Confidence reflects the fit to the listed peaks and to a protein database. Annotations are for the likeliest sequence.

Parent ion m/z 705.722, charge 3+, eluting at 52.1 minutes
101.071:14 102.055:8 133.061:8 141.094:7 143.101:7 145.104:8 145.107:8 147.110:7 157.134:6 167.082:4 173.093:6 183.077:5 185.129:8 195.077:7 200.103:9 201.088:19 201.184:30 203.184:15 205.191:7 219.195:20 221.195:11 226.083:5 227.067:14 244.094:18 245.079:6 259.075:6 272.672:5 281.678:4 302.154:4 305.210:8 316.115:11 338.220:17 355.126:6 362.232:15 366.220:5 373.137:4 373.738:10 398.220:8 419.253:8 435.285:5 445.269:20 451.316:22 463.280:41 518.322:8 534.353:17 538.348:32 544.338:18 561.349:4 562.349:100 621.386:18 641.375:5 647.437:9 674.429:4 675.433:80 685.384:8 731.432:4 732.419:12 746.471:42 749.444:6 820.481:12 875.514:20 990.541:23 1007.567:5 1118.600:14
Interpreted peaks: 101.07 [imm. Q], 102.06 [imm. E], 157.13 [internal LA-28], 173.09 [internal AE-28], 183.08 [internal AE-18], 185.13 [internal LA], 200.10 [internal AQ], 201.09 [internal AE], 227.07 [internal ED-18], 244.09 [internal DQ], 245.08 [internal ED], 305.21 [whole tag], 316.12 [internal AED], 355.13 [internal EDQ-18], 362.23 [b1], 373.14 [internal EDQ], 398.22 [y4-18^2], 435.29 [a2], 445.27 [b2-18], 451.32 [y1], 463.28 [b2], 534.35 [a3], 538.35 [y2], 544.34 [b3-18], 562.35 [b3], 621.39 [y3-64], 647.44 [a4], 675.43 [b4], 685.38 [y3], 746.47 [b5], 749.44 [y4-64], 820.48 [y5-64], 875.51 [b6], 990.54 [b7], 1118.60 [b8]
Suggested sequence: [iTRAQ8plex]-GTVLAEDQLAQM[Oxidation]SK[iTRAQ8plex] (0.99)
Monoisotopic mass: 2114.1503 Da
Share of listed intensity explained: 73%
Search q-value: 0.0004
From protein: Vacuolar-sorting protein SNF8 (Snf8, Q5RK19)
Neutral mass: 2114.144 Da

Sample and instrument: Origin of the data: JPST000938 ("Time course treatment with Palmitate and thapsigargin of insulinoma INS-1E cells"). This sample is of Rattus rattus origin. The sample: material: INS-1E insulinoma cells; strain: INS-1E. The sample was digested using trypsin. Mass spectrometer: LTQ Orbitrap Velos. Fragmentation method: HCD.